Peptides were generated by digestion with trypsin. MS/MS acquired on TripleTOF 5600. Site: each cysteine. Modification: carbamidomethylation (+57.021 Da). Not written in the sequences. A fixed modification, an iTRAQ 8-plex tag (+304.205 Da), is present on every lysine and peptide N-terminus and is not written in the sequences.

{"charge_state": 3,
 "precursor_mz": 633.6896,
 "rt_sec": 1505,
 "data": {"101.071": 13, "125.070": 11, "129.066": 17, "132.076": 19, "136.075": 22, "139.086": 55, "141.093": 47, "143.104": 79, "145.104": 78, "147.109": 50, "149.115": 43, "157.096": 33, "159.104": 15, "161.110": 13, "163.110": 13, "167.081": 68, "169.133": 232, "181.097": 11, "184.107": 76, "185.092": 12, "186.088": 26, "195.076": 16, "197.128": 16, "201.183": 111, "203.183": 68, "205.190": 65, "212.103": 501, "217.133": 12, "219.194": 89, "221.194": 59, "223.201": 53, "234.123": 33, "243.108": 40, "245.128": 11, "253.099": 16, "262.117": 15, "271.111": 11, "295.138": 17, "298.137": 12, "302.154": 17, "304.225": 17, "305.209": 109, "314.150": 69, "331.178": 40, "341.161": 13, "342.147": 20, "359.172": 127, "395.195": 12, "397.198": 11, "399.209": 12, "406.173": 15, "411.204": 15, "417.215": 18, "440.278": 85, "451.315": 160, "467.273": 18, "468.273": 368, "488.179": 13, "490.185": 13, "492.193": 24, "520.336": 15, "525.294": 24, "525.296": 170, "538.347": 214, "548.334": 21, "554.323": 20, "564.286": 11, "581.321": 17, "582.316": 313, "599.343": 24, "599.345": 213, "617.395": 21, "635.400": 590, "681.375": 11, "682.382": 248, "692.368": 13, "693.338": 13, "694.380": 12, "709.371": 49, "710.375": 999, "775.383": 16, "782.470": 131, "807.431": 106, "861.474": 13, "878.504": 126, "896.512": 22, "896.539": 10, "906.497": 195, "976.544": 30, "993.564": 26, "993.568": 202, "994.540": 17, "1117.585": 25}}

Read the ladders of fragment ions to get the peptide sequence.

Precursor at m/z 633.6896 and 3+, hence neutral mass 1898.047 Da.

y-ion series, C-terminus onward, starting at 19.018 (water plus a proton):
y1 451.315: +432.297 = K(+304.21)
y2 538.347: +87.032 = S
y3 635.400: +97.053 = P
y4 782.470: +147.070 = F
y5 896.512: +114.042 = N
y6 993.568: +97.056 = P
Taking the last y ion from MH+ leaves 905.49 = a gap, left open

Start at 1.007 (a proton) and follow the b series from the N-terminus:
b1 468.273: +467.266 = Y with the terminal +304.21
b2 525.296: +57.023 = G
b3 582.316: +57.020 = G
b4 710.375: +128.059 = Q
b5 807.431: +97.056 = P
b6 906.497: +99.066 = V
b8 1117.585: +211.088 = possibly N + P

The assignment is YGGQPVPNFPSK, and calculation gives its mass as 1898.051 Da.

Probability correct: 0.99
Assigned peaks:
* 451.315 = y_1
* 538.347 = y_2
* 635.400 = y_3
* 782.470 = y_4
* 896.512 = y_5
* 993.568 = y_6
* 468.273 = b_1
* 525.296 = b_2
* 582.316 = b_3
* 710.375 = b_4
* 807.431 = b_5
* 906.497 = b_6
* 1117.585 = b_8
* 520.336 = y_2-18
* 617.395 = y_3-18
* 878.504 = y_5-18
* 976.544 = y_6-17
* 692.368 = b_4-18
* 440.278 = a_1
* 554.323 = a_3
* 682.382 = a_4
* 157.096 = int. PS-28
* 167.081 = int. PS-18
* 169.133 = int. PV-28
* 184.107 = int. PN-28
* 185.092 = int. PS
* 186.088 = int. GQ
* 197.128 = int. PV
* 212.103 = int. PN
* 217.133 = int. FP-28
* 234.123 = int. NF-28
* 243.108 = int. GGQ
* 245.128 = int. FP
* 262.117 = int. NF
* 359.172 = int. PNF
* 101.071 = immonium Q
* 136.075 = immonium Y
* 305.209 = cleaved tag